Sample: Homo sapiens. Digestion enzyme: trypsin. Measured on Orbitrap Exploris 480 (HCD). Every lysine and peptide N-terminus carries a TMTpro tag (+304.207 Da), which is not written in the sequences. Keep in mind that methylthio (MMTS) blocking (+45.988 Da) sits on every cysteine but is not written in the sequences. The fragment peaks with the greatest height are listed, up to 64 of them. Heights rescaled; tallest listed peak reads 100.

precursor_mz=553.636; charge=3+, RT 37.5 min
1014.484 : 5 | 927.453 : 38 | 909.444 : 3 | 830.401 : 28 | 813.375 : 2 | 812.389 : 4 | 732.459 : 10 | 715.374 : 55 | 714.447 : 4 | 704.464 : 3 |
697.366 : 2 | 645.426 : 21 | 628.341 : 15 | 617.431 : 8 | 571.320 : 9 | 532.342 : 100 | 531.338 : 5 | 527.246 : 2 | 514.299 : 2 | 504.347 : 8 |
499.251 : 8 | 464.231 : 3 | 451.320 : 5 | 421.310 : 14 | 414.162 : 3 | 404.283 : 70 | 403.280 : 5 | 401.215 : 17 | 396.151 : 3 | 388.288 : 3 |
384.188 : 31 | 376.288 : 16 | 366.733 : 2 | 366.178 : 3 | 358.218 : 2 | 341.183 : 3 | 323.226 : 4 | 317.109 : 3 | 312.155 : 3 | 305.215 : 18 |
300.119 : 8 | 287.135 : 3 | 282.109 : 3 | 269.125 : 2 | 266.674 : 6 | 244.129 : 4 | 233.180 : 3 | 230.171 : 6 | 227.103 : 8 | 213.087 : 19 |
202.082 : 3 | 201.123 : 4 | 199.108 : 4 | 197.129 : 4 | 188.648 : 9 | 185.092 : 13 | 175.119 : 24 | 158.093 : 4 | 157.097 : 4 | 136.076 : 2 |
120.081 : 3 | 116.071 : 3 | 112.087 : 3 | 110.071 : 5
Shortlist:
* VQISPDSGGLPER (firm, 99%)
Matched intensity: 85% | Bonds covered: 11 of 12 | Protein's organism: Homo sapiens | Observed mass: 1657.886 Da
Fragment annotation: 112.087 is imm. R-NH3, 157.097 is internal-SP-CO, 158.093 is y1-NH3, 175.119 is y1, 185.092 is internal-SP, 199.108 is internal-PE-CO, 201.123 is internal-IS, 202.082 is internal-SGG, 213.087 is internal-PD, 227.103 is internal-PE, 282.109 is internal-SPD-H2O, 287.135 is y2-NH3, 300.119 is internal-SPD, 305.215 is cleaved tag, 317.109 is internal-DSGG, 376.288 is a1, 384.188 is y3-NH3, 401.215 is y3, 404.283 is b1, 414.162 is internal-PDSGG, 464.231 is y9 2+, 504.347 is a2, 514.299 is y4, 527.246 is internal-PDSGGL, 532.342 is b2, 571.320 is y5, 617.431 is a3, 628.341 is y6, 645.426 is b3, 697.366 is y7-H2O, 704.464 is a4, 714.447 is b4-H2O, 715.374 is y7, 732.459 is b4, 812.389 is y8-H2O, 813.375 is y8-NH3, 830.401 is y8, 909.444 is y9-H2O, 927.453 is y9, 1014.484 is y10